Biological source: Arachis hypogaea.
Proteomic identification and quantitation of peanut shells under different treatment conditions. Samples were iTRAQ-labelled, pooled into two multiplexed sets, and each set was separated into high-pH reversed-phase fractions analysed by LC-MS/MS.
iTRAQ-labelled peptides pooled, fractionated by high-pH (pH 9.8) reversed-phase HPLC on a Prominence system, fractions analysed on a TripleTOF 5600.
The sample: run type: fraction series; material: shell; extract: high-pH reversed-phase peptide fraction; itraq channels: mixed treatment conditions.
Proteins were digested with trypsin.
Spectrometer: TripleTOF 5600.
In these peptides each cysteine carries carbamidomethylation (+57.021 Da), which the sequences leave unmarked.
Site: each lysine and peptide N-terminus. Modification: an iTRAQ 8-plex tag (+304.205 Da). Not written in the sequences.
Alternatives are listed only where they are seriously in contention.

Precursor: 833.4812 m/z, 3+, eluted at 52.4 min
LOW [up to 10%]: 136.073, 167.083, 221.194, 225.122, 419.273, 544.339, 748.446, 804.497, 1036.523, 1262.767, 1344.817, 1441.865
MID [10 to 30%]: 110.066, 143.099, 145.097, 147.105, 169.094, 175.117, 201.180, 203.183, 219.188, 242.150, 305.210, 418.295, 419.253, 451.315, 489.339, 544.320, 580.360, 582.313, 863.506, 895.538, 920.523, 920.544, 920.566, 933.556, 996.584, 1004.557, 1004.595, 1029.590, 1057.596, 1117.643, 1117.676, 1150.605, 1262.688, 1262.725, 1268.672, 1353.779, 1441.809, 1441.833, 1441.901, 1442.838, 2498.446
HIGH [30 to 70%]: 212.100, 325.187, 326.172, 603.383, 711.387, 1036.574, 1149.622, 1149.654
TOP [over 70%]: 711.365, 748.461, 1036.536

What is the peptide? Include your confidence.
IANPYGHPNILAEFIAGQLR
ID confidence: 99%
Lower-ranked matches: nothing close

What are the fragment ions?
b3 603.383 | y9 1004.557 | b1 418.295 | b6 920.523 | y10 1117.643 | y1 175.117 | b2 489.339 | b9 1268.672 | b5 863.506 | y13 1441.809 | y5 544.320 | immonium Y 136.073

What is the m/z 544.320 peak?
The m/z 544.320 peak is y5, meaning the last 5 residues (AGQLR), charge 1+.

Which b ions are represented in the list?
b1, b2, b3, b5, b6 and b9.

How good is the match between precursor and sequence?
The mass error is +18.8 ppm, as the calculated m/z is 833.4656.

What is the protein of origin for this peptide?
Small ribosomal subunit protein uS19c (Ahy_A09g046524, A0A445BQ34), residues 260 to 279 (shared; other genes: 3).